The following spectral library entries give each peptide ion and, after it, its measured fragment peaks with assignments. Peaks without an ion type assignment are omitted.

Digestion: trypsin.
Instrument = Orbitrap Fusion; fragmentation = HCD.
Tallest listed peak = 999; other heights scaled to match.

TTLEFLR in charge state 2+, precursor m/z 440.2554
[120.08]=354 "immonium F"
[158.09]=50 "y(1)-NH3"
[175.11]=322 "a(2)"
[175.12]=235 "y(1)"
[185.09]=119 "b(2)-H2O"
[187.15]=174 "internal TL-CO"
[197.13]=113 "internal TL-H2O"
[203.10]=213 "b(2)"
[215.14]=163 "internal TL"
[243.14]=86 "internal LE"
[271.18]=69 "y(2)-NH3"
[288.21]=77 "y(2)"
[298.18]=73 "b(3)-H2O"
[418.25]=48 "y(3)-NH3"
[435.28]=378 "y(3)"
[564.32]=540 "y(4)"
[677.41]=999 "y(5)"
[778.46]=119 "y(6)"
Conf.: 99%

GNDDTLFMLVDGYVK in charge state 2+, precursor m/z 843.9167
[120.08]=381 "immonium F"
[129.10]=248 "y(1)-H2O"
[130.09]=141 "y(1)-NH3"
[136.08]=179 "immonium Y"
[147.11]=334 "y(1)"
[172.07]=163 "b(2)"
[246.18]=165 "y(2)"
[466.27]=322 "y(4)"
[581.30]=277 "y(5)"
[680.37]=414 "y(6)"
[793.46]=451 "y(7)"
[924.48]=884 "y(8)"
[1071.57]=999 "y(9)"
[1184.65]=352 "y(10)"
[1285.69]=214 "y(11)"
Conf.: 99%

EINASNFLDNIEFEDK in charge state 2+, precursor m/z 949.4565
[120.08]=580 "immonium F"
[129.10]=348 "y(1)-H2O"
[147.11]=613 "y(1)"
[186.09]=492 "internal NA"
[215.14]=992 "a(2)"
[225.13]=338 "b(2)-H2O"
[228.14]=376 "internal IN"
[243.14]=345 "b(2)"
[262.14]=421 "y(2)"
[339.17]=999 "b(3)-H2O"
[357.18]=570 "b(3)"
[538.26]=699 "y(4)"
[667.30]=815 "y(5)"
[894.44]=527 "y(7)"
[1009.46]=672 "y(8)"
[1122.53]=697 "y(9)"
Conf.: 99%

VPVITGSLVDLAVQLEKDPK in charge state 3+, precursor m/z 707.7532
[129.10]=102 "y(1)-H2O"
[147.11]=88 "y(1)"
[169.14]=360 "a(2)"
[185.17]=47 "internal VI-CO"
[197.13]=462 "b(2)"
[201.13]=30 "internal SL"
[213.16]=35 "internal VI"
[215.14]=26 "internal IT"
[226.16]=114 "y(2)-H2O"
[244.17]=999 "y(2)"
[296.20]=195 "b(3)"
[310.22]=130 "internal PVI"
[341.19]=61 "y(3)-H2O"
[359.20]=76 "y(3)"
[373.18]=29 "internal EKD"
[381.29]=40 "a(4)"
[409.29]=57 "b(4)"
[411.26]=41 "internal PVIT"
[486.26]=42 "internal LEKD"
[487.29]=41 "y(4)"
[616.33]=36 "y(5)"
[654.39]=27 "b(7)"
[674.73]=59 "y(19)(3+)"
[675.06]=129 "y(19)(3+) isotope"
[729.42]=55 "y(6)"
[767.47]=54 "b(8)"
[806.46]=83 "y(15)(2+)"
[840.46]=29 "y(7)-NH3"
[856.98]=206 "y(16)(2+)"
[857.48]=312 "y(7)"
[913.52]=195 "y(17)(2+)"
[914.03]=243 "y(17)(2+) isotope"
[939.54]=59 "b(18)(2+)"
[940.04]=85 "b(18)(2+) isotope"
[956.55]=55 "y(8)"
[963.06]=75 "y(18)(2+)"
[963.56]=103 "b(10)-H2O"
[981.57]=67 "b(10)"
[1027.59]=69 "y(9)"
[1140.66]=34 "y(10)"
[1255.70]=76 "y(11)"
[1354.77]=38 "y(12)"
Conf.: 99%